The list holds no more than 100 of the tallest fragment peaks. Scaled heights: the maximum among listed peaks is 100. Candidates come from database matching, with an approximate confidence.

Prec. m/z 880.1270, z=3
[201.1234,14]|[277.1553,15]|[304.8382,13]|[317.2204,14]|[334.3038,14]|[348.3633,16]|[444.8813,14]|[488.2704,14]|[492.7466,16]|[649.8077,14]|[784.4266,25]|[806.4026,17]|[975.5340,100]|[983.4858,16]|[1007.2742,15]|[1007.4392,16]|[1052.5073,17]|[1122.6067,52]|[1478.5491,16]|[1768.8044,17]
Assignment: YIAPPLEMSSIQSVFPPYAMVLGK [tentative, 60%]
Observed mass: 2637.359 Da
Marked peaks:
317.22  y3
975.53  y9
488.27  y9++
1122.61  y10
277.16  b2
784.43  b7
983.49  y18-H2O++
201.12  int SI

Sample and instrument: The analysed material came from Saccharomyces cerevisiae. Experimental condition: material: affinity pull-down eluate. Proteolytic enzyme: trypsin. Measured on Orbitrap Fusion Lumos. Where isotope peaks gave a fragment's charge, it was converted to its singly charged m/z.